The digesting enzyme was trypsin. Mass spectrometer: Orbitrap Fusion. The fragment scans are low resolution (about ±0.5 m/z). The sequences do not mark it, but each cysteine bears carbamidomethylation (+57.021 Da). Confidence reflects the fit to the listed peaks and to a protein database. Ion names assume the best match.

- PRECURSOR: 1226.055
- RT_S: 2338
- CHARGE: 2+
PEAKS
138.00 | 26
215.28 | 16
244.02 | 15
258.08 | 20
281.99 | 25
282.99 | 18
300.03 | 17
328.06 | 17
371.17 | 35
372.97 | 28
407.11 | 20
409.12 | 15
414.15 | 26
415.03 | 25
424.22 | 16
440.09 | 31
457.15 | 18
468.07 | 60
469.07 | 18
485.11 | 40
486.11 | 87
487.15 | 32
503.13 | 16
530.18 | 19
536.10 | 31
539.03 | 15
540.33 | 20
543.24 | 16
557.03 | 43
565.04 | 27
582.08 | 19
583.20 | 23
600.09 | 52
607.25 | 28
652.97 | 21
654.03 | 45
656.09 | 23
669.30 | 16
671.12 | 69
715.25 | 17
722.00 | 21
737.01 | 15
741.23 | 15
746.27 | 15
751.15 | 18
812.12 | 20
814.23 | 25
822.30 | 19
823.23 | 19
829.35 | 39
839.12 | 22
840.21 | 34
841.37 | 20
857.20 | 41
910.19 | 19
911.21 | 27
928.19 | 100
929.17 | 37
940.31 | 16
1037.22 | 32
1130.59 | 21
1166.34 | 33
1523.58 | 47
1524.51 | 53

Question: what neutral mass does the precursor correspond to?
Neutral mass: 2450.095 Da; formula: (m/z − 1.00728) × 2.

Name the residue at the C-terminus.
Lysine, written K.

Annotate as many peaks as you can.
m/z 258.08: y2-H2O
m/z 281.99: b3-NH3
m/z 407.11: y3
m/z 414.15: b4
m/z 457.15: a5
m/z 468.07: b5-NH3
m/z 469.07: b5-NH3 isotope
m/z 485.11: b5
m/z 536.10: y4
m/z 582.08: b6-H2O
m/z 583.20: b6-NH3
m/z 600.09: b6
m/z 607.25: y5
m/z 654.03: b7-NH3
m/z 671.12: b7
m/z 823.23: y7
m/z 839.12: b8-H2O
m/z 840.21: b8-NH3
m/z 841.37: b8-NH3 isotope
m/z 857.20: b8
m/z 910.19: b9-H2O
m/z 911.21: b9-NH3
m/z 928.19: b9
m/z 929.17: b9 isotope
m/z 1037.22: y9
m/z 1166.34: y10
m/z 1523.58: y13
m/z 1524.51: y13 isotope

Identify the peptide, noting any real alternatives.
1. NPSDADAWAPFLETLTDAEMEK (confident, 99%)

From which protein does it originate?
GH08712p (Snr1, Q24090, Drosophila melanogaster), residues 327 to 348.